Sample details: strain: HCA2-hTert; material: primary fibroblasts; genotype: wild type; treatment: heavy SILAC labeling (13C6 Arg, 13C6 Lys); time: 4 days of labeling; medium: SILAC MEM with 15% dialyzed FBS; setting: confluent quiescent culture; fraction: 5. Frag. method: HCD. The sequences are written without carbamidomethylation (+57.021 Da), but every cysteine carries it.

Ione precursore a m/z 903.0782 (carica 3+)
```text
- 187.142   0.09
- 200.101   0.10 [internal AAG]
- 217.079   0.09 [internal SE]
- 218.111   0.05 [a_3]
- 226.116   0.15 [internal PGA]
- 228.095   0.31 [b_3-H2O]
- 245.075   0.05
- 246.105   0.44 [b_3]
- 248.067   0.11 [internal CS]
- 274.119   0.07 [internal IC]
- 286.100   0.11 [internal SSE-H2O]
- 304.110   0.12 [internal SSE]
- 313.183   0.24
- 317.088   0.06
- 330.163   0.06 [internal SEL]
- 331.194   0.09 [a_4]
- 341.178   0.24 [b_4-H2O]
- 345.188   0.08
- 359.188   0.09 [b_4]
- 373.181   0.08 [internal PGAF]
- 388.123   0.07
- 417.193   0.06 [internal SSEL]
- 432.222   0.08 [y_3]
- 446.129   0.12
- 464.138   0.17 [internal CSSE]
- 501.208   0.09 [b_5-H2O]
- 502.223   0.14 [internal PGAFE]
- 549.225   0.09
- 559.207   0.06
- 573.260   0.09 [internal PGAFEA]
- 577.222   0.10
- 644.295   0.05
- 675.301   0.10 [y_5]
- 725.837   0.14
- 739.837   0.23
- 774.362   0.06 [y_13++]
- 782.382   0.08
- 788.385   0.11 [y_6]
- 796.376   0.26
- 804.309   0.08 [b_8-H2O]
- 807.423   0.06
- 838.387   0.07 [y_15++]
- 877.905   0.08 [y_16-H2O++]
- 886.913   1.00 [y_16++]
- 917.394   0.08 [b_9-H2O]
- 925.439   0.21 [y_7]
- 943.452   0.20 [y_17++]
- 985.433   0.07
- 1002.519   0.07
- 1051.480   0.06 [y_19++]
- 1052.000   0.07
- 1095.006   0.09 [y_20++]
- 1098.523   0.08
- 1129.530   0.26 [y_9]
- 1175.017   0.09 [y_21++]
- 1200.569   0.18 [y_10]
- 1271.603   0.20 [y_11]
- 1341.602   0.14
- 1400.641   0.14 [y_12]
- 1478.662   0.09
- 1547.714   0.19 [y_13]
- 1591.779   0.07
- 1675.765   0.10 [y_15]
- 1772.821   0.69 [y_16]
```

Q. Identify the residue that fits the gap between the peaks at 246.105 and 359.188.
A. Gap: 113.083 | Match: leucine or isoleucine (L/I) | Residue mass: 113.084

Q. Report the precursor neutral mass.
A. Subtract 1.00728 from the m/z and multiply the result by 3: 2706.213 Da.

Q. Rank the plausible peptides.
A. SGTICSSELPGAFEAAGFHLNEHLY 99%

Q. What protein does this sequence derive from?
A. Calpain small subunit 1 (CAPNS1, P04632), residues 186 to 210.

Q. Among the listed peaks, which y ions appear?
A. y3, y5, y6, y7, y9, y10, y11, y12, y13, y15, y16, y17, y19, y20 and y21.

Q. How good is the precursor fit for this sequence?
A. The m/z should be 903.0867 in theory, so the error is -9.5 ppm.

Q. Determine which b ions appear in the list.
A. b3 and b4.